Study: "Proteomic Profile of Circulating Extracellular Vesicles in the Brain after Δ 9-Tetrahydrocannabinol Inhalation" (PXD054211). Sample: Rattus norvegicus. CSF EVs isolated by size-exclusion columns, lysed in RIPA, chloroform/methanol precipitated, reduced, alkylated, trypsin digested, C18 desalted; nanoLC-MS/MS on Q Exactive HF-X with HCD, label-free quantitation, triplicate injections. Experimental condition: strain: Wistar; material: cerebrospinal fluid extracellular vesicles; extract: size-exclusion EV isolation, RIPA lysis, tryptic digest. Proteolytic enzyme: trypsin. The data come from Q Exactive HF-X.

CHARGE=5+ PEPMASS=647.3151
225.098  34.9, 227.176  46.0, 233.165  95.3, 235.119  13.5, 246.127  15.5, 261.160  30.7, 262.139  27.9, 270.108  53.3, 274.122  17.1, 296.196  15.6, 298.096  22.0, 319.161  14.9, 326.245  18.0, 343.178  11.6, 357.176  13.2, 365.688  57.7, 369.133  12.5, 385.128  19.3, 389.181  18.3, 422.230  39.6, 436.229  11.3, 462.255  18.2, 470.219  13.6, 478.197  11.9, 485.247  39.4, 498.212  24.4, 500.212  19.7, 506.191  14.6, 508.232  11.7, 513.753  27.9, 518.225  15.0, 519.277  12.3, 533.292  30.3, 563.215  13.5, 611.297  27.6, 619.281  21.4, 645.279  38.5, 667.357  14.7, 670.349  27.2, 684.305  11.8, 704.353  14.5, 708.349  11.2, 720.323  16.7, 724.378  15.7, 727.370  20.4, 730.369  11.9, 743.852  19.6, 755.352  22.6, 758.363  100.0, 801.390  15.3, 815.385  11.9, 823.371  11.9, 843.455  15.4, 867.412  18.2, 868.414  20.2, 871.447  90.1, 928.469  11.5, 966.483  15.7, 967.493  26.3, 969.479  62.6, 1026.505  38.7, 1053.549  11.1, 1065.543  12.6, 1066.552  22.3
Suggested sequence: FLSHC[Carbamidomethyl]LLVTLAC[Carbamidomethyl]HH[Carbamidomethyl]PGDFTPAMHASLDK, outside chance; alternatively FLSHC[Carbamidomethyl]LLVTLAC[Carbamidomethyl]H[Carbamidomethyl]HPGDFTPAMHASLDK, outside chance
The doubt is over which residue is modified.
Neutral mass: 3231.539 Da
Marked peaks, taking the likeliest candidate:
| m/z | ion |
|---|---|
| 262.139 | y2 |
| 462.255 | y4 |
| 533.292 | y5 |
| 670.349 | y6 |
| 801.390 | y7 |
| 969.479 | y9 |
| 743.852 | y14 2+ |
| 261.160 | b2 |
| 485.247 | b4 |
| 645.279 | b5 |
| 758.363 | b6 |
| 871.447 | b7 |
| 436.229 | b7 2+ |
| 1053.549 | b9-H2O |
| 233.165 | a2 |
| 730.369 | a6 |
| 843.455 | a7 |
| 225.098 | internal-SH |
| 227.176 | internal-LL |
| 246.127 | internal-C[Carbamidomethyl]L-CO |
| 270.108 | internal-PGD |
| 274.122 | internal-C[Carbamidomethyl]L |
| 298.096 | internal-HC[Carbamidomethyl] |
| 326.245 | internal-LLV |
| 369.133 | internal-AC[Carbamidomethyl]H |
| 385.128 | internal-SHC[Carbamidomethyl] |
| 498.212 | internal-LSHC[Carbamidomethyl] |
| 508.232 | internal-PAMHA |
| 518.225 | internal-PGDFT |
| 563.215 | internal-AC[Carbamidomethyl]HH[Carbamidomethyl] |